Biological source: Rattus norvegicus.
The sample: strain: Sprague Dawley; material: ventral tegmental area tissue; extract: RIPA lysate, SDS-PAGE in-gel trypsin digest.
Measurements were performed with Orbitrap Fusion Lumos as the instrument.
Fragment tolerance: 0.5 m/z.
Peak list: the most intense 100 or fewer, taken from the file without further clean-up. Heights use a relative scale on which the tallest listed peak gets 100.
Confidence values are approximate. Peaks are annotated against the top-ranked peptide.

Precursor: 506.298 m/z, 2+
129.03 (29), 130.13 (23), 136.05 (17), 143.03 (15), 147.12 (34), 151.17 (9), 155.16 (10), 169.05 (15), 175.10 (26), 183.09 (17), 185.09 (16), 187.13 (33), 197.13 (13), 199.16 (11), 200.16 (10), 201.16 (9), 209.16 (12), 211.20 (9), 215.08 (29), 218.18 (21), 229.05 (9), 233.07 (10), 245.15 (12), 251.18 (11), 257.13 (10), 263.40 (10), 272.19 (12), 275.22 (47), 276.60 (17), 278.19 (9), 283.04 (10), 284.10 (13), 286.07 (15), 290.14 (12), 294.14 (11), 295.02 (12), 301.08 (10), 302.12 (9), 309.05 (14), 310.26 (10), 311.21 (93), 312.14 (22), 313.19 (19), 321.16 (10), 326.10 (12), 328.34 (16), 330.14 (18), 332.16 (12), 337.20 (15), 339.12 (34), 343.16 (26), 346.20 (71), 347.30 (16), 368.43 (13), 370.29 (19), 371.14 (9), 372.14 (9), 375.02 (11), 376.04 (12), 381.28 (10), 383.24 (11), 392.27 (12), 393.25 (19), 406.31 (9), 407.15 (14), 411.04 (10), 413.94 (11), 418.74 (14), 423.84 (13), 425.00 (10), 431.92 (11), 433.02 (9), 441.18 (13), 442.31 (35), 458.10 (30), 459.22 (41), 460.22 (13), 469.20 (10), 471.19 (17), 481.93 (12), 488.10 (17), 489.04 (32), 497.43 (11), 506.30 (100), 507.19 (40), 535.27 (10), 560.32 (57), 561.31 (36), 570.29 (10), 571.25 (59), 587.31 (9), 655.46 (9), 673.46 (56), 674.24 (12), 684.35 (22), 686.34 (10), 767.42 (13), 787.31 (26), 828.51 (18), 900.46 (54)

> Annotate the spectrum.
147.12: y1
169.05: b2
218.18: y2
257.13: y3-H2O
275.22: y3
311.21: a4
321.16: b4-H2O
339.12: b4
346.20: y4
459.22: y5
460.22: y5+i
497.43: parent-H2O²⁺
535.27: b6-H2O
560.32: y6
673.46: y7
900.46: y10

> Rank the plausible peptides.
* [Dehydrated]-EGGLLTLAGAK (0.99)

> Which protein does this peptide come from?
Dihydropteridine reductase (Qdpr, P11348), residues 125 to 135.